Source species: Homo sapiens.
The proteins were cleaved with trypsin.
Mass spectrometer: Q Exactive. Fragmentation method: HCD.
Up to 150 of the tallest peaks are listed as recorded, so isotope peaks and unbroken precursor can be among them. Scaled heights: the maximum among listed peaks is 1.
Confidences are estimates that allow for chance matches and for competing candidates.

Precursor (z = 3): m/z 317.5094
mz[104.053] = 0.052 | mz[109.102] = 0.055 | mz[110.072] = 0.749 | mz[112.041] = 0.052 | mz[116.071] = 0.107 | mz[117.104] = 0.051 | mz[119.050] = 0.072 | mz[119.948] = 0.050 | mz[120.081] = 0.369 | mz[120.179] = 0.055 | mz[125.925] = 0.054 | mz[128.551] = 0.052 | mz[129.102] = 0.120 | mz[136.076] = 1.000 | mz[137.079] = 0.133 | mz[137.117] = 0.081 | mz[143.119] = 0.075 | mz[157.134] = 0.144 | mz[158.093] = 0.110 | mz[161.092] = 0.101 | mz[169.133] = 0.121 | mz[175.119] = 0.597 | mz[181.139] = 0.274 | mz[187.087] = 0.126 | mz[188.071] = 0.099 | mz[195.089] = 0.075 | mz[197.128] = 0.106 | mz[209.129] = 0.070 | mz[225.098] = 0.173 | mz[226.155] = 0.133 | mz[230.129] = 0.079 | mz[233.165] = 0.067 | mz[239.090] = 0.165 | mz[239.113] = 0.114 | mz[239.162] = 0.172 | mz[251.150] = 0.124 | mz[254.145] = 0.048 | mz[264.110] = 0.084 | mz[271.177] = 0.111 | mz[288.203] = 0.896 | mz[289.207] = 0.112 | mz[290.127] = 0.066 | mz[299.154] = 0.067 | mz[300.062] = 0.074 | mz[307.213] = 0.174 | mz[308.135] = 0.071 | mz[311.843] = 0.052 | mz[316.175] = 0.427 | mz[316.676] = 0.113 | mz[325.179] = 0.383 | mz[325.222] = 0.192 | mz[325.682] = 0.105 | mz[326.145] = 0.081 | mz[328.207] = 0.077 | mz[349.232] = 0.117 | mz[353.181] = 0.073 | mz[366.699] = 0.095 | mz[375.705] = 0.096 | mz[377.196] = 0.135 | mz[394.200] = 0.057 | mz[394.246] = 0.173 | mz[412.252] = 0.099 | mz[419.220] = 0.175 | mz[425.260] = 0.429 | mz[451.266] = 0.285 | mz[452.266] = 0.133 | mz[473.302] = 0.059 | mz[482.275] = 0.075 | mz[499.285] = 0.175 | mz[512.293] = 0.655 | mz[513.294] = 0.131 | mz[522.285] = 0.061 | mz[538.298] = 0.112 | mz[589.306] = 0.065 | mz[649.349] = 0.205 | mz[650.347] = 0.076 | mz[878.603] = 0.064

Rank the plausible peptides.
LSTHSPFR[Label:13C(6)] (high)

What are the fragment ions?
110.07  immonium H
512.29  y4
425.26  y3
325.18  y5++
120.08  immonium F
181.14  y1
649.35  y5
419.22  y7++
513.29  y4 M+1
325.68  y5++ M+1
375.71  y6++
366.70  y6-H2O++
326.15  internal-STH
328.21  y2
650.35  y5 M+1
308.14  internal-STH-H2O

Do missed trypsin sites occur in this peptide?
No site was missed.

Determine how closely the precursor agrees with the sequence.
The error is -1.4 ppm relative to the theoretical m/z of 317.5098.

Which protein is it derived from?
Protein 4.1 (EPB41, P11171), residues 708 to 715.